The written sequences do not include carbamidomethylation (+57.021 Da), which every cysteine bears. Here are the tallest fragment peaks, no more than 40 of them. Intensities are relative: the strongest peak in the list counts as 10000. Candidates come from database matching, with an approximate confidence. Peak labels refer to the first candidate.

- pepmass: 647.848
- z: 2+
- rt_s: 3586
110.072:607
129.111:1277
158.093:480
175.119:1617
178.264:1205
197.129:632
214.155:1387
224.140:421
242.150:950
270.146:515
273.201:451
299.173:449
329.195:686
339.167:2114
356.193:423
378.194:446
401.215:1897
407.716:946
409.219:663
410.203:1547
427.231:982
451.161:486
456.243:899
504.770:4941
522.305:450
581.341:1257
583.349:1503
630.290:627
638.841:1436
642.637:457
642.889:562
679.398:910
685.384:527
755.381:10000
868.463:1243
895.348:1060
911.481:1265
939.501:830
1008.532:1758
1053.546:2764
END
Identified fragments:
y1: 175.12
y3: 329.20
y7: 755.38
y7^2+: 378.19
y8: 868.46
y9: 939.50
y10: 1053.55
b2: 242.15
b3: 356.19
b4: 427.23
y1-17: 158.09
b2-18: 224.14
b3-17: 339.17
b4-18: 409.22
b4-17: 410.20
b5-18: 522.31
a2: 214.16
precursor-18^2+: 638.84
internal LNA: 299.17
Peptide matches:
  QLNALPSNQPGR | high, 99%
Mods: none; Monoisotopic mass: 1293.6789 Da; Source protein: Histidinol-phosphate aminotransferase (hisC, Q8KLC2); Protein's organism: Rhizobium etli

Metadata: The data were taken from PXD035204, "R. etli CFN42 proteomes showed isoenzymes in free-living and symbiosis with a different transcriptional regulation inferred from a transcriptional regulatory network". The material is from Rhizobium etli CFN 42. Conditions of this sample: strain: CFN42; material: free-living cells; setting: free-living culture; time: 6 h growth; medium: minimal medium with ammonium chloride and succinate. Protease for the digest: trypsin. Data were collected with HCD fragmentation on LTQ.